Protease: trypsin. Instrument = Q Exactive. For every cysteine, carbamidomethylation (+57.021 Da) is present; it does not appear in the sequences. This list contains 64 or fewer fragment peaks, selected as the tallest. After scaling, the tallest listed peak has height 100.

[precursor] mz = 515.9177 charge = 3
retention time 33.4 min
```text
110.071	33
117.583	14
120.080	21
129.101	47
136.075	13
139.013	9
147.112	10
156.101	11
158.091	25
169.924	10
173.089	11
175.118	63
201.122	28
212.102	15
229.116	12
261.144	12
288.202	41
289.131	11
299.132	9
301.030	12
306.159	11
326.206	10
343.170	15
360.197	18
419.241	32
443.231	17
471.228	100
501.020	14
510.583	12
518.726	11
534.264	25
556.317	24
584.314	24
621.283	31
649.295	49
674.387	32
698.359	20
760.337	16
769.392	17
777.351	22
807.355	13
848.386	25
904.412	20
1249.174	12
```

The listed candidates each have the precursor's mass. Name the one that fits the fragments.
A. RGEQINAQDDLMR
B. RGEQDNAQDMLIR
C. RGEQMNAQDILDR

A fits best. Compare the matched b and y ions: 12 for A, 4 for B and 3 for C.

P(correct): 0.99
Fragment annotation:
158.09 → y1-NH3
175.12 → y1
201.12 → internal-DL-CO
229.12 → internal-DL
289.13 → y2-NH3
306.16 → y2
343.17 → b3
419.24 → y3
443.23 → a4
471.23 → b4
534.26 → y4
556.32 → a5
584.31 → b5
649.30 → y5
698.36 → b6
769.39 → b7
777.35 → y6
848.39 → y7